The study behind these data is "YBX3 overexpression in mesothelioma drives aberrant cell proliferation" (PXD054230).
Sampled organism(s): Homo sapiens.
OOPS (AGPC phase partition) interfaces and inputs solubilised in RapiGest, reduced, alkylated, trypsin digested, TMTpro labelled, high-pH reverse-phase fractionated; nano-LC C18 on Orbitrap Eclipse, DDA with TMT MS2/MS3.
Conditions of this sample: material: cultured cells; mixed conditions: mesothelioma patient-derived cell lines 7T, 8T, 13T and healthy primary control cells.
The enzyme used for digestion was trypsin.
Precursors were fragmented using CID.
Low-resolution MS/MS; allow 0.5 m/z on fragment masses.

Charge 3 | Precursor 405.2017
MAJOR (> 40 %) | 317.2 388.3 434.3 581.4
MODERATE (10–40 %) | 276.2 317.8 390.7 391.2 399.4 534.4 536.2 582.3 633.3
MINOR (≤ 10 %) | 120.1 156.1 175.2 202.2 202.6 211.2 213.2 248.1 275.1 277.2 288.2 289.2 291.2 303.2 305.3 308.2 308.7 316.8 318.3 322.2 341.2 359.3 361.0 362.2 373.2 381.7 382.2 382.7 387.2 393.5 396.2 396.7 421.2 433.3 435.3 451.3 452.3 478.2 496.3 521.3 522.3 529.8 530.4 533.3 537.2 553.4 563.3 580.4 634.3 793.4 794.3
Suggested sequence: (+304.21)-EFPDQHH
Conf.: 0.99
Mods: a TMTpro tag on the N-terminus
Chemical formula: C48[13C]7H77N13[15N]2O16
Calculated monoisotopic mass: 1212.5848 Da
Matched intensity: 69%
Backbone bonds with an ion: 5 of 6
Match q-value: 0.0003
Protein match: NADH dehydrogenase [ubiquinone] 1 beta subcomplex subunit 6 (NDUFB6, O95139)
Organism: Homo sapiens
Residues the ladder does not order: Q5-H6
Explained peaks:
| m/z | ion |
|---|---|
| 120.1 | imm. F |
| 156.1 | y1 |
| 317.2 | y5++ |
| 388.3 | b4-H2O++ |
| 390.7 | y6++ |
| 399.4 | prec-H2O+++ |
| 421.2 | y3 |
| 434.3 | b1 |
| 435.3 | b1 13C |
| 529.8 | b6++ |
| 536.2 | y4 |
| 537.2 | y4 13C |
| 553.4 | a2 |
| 563.3 | b2-H2O |
| 581.4 | b2 |
| 582.3 | b2 13C |
| 633.3 | y5 |
| 634.3 | y5 13C |
| 793.4 | b4 |
| 794.3 | b4 13C |